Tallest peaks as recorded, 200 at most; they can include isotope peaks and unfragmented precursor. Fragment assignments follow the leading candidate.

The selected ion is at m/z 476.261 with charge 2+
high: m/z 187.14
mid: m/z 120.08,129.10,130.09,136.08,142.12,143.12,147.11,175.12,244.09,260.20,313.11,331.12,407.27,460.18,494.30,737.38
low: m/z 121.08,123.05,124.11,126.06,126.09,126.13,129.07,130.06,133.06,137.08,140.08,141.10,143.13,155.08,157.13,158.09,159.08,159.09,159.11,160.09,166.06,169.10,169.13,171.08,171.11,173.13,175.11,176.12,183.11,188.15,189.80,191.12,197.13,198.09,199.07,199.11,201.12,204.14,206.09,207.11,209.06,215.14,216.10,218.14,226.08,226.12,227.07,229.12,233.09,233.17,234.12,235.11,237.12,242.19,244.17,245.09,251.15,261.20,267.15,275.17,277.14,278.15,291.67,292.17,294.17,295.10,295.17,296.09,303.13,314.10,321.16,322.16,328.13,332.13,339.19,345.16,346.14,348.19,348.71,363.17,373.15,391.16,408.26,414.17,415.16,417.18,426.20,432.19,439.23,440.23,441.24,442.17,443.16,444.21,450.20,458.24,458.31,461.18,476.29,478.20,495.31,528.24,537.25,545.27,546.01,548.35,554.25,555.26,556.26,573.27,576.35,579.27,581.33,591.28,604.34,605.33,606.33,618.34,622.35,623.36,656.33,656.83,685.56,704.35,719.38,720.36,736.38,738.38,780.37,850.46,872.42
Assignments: 147.11 y1; 260.20 y2; 407.27 y3; 494.30 y4; 622.35 y5; 737.38 y6; 850.46 y7; 215.14 b2; 129.10 y1-H2O; 130.09 y1-NH3; 242.19 y2-H2O; 476.29 y4-H2O; 604.34 y5-H2O; 605.33 y5-NH3; 719.38 y6-H2O; 720.36 y6-NH3; 197.13 b2-H2O; 187.14 a2; 198.09 int QS-H2O; 201.12 int ID-CO; 207.11 int SF-CO; 216.10 int QS; 229.12 int ID; 235.11 int SF; 244.09 int DQ; 313.11 int DQS-H2O; 331.12 int DQS; 345.16 int QSF-H2O; 348.19 int SFL; 363.17 int QSF; 478.20 int DQSF; 120.08 immonium F; 121.08 immonium F M+1; 188.15 a2 M+1; 245.09 int DQ M+1; 261.20 y2 M+1; 332.13 int DQS M+1; 606.33 y5-NH3 M+1; 623.36 y5 M+1; 738.38 y6 M+1
Ranking: {"TIDQSFLK": "99%"}
Mods: none
Molecular formula: C43H70N10O14
Bonds covered: 7 of 7
Source protein: Adenosine/AMP deaminase family protein (TDE_0188, Q73RA3)
Organism: Treponema denticola
Observed mass: 950.507 Da

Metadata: The sample was obtained from Treponema denticola ATCC 35405. Recorded for this sample: strain: ATCC 35405. Digest: trypsin. Instrument for these spectra: Q Exactive.